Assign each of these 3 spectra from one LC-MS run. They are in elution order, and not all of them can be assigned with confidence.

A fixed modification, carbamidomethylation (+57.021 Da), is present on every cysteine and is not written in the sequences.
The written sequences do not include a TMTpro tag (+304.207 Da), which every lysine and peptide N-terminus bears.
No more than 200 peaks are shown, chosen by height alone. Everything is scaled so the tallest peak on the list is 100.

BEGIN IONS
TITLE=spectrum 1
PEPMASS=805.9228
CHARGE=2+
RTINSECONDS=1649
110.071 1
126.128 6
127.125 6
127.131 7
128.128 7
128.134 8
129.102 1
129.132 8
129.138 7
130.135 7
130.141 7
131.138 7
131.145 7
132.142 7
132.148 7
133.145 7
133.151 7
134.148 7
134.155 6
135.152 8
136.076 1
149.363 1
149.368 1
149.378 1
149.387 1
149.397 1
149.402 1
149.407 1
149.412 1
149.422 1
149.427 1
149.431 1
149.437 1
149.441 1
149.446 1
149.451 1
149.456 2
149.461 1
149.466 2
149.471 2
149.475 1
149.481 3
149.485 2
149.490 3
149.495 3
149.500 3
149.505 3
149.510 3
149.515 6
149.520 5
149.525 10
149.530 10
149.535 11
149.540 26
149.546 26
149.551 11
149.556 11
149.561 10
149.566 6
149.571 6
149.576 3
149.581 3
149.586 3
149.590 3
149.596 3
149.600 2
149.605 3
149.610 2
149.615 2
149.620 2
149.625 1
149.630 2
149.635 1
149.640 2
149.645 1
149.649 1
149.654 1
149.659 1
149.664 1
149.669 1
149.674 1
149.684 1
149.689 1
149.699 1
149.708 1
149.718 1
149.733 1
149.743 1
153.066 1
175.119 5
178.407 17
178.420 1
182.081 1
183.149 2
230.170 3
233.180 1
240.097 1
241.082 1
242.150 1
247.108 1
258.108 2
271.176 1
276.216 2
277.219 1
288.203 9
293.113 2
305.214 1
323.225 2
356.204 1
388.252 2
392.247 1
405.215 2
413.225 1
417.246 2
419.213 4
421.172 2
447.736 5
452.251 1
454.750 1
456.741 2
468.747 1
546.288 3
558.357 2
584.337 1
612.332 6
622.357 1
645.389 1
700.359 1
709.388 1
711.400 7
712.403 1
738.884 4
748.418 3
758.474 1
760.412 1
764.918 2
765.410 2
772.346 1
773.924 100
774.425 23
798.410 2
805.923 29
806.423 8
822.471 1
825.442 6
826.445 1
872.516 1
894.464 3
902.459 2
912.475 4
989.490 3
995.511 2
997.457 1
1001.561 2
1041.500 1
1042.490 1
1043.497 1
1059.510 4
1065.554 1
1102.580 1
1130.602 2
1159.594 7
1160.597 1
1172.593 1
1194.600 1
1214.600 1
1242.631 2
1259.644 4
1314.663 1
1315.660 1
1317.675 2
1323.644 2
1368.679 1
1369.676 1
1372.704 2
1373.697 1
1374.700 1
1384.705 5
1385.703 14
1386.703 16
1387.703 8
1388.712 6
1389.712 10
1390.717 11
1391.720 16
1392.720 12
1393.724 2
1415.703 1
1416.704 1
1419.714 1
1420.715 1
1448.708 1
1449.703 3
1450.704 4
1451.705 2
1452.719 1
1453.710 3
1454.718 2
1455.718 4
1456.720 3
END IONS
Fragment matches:
175.119 y1
288.203 y2
417.246 y3
546.288 y4
902.459 y7
989.490 y8
1102.580 y9
1159.594 y10
452.251 b1
622.357 b3
709.388 b4
822.471 b5
1065.554 b7
1194.600 b8
1323.644 b9
271.176 y2-NH3
772.346 y6-NH3
558.357 b3-CH4SO
645.389 b4-CH4SO
758.474 b5-CH4SO
872.516 b6-CH4SO
1001.561 b7-CH4SO
1130.602 b8-CH4SO
1259.644 b9-CH4SO
773.924 parent-CH4SO^2
805.923 parent^2
305.214 tag ion
126.128 reporter ion
127.125 reporter ion
127.131 reporter ion
128.128 reporter ion
128.134 reporter ion
129.132 reporter ion
129.138 reporter ion
130.135 reporter ion
130.141 reporter ion
131.138 reporter ion
131.145 reporter ion
132.142 reporter ion
132.148 reporter ion
133.145 reporter ion
133.151 reporter ion
134.148 reporter ion
134.155 reporter ion
135.152 reporter ion
774.425 parent-CH4SO^2 iso1
806.423 parent^2 iso1
1160.597 y10 iso1
Match: M(ox)GLSLNEEEIR
ID confidence: fairly confident, 90%

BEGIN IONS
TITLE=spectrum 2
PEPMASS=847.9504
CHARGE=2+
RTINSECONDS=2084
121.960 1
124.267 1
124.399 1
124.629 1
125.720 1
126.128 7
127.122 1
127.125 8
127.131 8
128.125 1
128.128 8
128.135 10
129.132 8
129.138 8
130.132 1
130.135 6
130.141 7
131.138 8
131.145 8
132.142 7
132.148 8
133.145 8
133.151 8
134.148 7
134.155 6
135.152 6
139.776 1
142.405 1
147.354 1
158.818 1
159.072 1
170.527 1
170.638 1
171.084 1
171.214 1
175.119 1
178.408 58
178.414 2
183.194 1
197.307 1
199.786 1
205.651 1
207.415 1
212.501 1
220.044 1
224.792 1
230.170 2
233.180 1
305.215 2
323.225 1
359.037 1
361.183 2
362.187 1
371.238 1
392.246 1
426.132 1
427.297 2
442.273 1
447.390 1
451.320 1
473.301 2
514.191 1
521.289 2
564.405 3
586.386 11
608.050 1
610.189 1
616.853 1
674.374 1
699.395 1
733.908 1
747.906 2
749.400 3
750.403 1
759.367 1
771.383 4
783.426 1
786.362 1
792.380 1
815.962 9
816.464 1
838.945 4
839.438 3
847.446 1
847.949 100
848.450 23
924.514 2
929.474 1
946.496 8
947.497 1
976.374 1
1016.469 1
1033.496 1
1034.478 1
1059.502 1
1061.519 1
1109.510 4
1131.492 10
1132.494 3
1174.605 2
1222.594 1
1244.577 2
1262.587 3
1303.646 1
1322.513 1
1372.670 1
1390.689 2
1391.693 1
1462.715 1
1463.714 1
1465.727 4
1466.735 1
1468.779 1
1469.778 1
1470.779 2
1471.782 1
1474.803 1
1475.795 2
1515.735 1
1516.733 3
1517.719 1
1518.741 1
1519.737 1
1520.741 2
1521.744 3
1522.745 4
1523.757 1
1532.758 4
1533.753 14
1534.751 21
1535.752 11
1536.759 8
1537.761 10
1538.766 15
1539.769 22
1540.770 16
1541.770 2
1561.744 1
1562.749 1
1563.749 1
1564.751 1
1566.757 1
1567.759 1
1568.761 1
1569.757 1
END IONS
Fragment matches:
451.320 y1
564.405 y2
924.514 y5
1061.519 y6
1174.605 y7
1303.646 y8
392.246 b1
521.289 b2
771.383 b4
1016.469 b6
1131.492 b7
1244.577 b8
838.945 parent-H2O^2
847.949 parent^2
305.215 tag ion
126.128 reporter ion
127.122 reporter ion
127.125 reporter ion
127.131 reporter ion
128.125 reporter ion
128.128 reporter ion
128.135 reporter ion
129.132 reporter ion
129.138 reporter ion
130.132 reporter ion
130.135 reporter ion
130.141 reporter ion
131.138 reporter ion
131.145 reporter ion
132.142 reporter ion
132.148 reporter ion
133.145 reporter ion
133.151 reporter ion
134.148 reporter ion
134.155 reporter ion
135.152 reporter ion
848.450 parent^2 iso1
1132.494 b7 iso1
Match: SEIDMNDIK + a sodium ion in place of a proton (+21.982 Da) (site open)
ID confidence: tentative, 40%

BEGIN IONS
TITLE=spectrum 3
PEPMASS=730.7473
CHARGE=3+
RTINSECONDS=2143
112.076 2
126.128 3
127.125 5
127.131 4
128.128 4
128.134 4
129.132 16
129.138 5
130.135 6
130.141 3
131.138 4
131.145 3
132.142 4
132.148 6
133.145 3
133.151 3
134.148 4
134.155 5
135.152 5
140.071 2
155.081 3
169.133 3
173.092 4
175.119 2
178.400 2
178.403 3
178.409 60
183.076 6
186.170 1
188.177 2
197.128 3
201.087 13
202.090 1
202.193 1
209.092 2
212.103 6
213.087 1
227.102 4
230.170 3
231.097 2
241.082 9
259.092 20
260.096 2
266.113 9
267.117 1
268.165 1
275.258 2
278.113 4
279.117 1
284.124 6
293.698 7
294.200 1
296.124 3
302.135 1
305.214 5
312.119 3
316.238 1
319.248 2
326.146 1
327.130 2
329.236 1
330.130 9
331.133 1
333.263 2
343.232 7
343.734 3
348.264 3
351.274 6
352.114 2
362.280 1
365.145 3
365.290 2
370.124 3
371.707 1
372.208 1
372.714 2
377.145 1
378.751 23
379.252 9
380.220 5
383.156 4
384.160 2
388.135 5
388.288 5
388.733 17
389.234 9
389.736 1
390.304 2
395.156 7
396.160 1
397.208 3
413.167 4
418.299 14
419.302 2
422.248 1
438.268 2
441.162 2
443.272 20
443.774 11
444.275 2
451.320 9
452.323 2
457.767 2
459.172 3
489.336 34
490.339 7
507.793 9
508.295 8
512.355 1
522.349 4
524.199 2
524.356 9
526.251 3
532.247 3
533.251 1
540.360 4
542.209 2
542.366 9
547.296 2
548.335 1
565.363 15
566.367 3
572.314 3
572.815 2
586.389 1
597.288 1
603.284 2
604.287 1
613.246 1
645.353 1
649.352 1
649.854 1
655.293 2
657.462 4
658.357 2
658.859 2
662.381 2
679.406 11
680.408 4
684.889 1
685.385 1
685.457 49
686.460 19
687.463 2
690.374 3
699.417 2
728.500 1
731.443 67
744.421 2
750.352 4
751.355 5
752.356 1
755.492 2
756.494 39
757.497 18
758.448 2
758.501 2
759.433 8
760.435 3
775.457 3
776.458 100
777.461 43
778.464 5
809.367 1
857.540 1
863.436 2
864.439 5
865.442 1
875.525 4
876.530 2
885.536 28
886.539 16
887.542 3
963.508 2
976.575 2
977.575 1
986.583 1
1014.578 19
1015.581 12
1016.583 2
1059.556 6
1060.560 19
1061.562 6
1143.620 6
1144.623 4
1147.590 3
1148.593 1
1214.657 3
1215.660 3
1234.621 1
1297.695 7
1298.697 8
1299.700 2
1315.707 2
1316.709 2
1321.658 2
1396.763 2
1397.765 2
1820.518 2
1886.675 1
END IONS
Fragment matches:
451.320 y1
565.363 y2
679.406 y3
776.458 y4
388.733 y4^2
875.525 y5
438.268 y5^2
976.575 y6
418.299 b1
489.336 b2
586.389 b3
685.457 b4
756.494 b5
885.536 b6
1014.578 b7
1143.620 b8
1214.657 b9
1315.707 b10
548.335 y2-NH3
662.381 y3-NH3
758.448 y4-H2O
759.433 y4-NH3
380.220 y4-NH3^2
1297.695 b10-H2O
1396.763 b11-H2O
390.304 a1
657.462 a4
728.500 a5
857.540 a6
986.583 a7
155.081 AT-H2O internal
169.133 PV-CO internal
173.092 AT internal
183.076 AE-H2O internal
197.128 PV internal
201.087 AE internal
212.103 PN internal
231.097 EE-CO internal
241.082 EE-H2O internal
259.092 EE internal
268.165 APV internal
284.124 EAT-H2O internal
302.135 EAT internal
312.119 AEE-H2O internal
326.146 PNN internal
330.130 AEE internal
370.124 EEE-H2O internal
388.135 EEE internal
397.208 PVAE internal
459.172 AEEE internal
526.251 PVAEE internal
655.293 PVAEEE internal
305.214 tag ion
126.128 reporter ion
127.125 reporter ion
127.131 reporter ion
128.128 reporter ion
128.134 reporter ion
129.132 reporter ion
129.138 reporter ion
130.135 reporter ion
130.141 reporter ion
131.138 reporter ion
131.145 reporter ion
132.142 reporter ion
132.148 reporter ion
133.145 reporter ion
133.151 reporter ion
134.148 reporter ion
134.155 reporter ion
135.152 reporter ion
202.090 AE internal iso1
260.096 EE internal iso1
331.133 AEE internal iso1
389.234 y4^2 iso1
389.736 y4^2 iso2
419.302 b1 iso1
452.323 y1 iso1
490.339 b2 iso1
566.367 y2 iso1
680.408 y3 iso1
686.460 b4 iso1
687.463 b4 iso2
757.497 b5 iso1
758.501 b5 iso2
760.435 y4-NH3 iso1
777.461 y4 iso1
778.464 y4 iso2
876.530 y5 iso1
886.539 b6 iso1
887.542 b6 iso2
977.575 y6 iso1
1015.581 b7 iso1
1016.583 b7 iso2
1144.623 b8 iso1
1215.660 b9 iso1
1298.697 b10-H2O iso1
1299.700 b10-H2O iso2
1316.709 b10 iso1
1397.765 b11-H2O iso1
Match: IAPVAEEEATVPNNK
ID confidence: confident, 99%

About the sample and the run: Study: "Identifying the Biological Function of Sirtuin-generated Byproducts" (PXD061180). Taxon: Homo sapiens. Peptides were produced with trypsin as the protease. Instrument used: Orbitrap Fusion Lumos. Fragmentation used: HCD.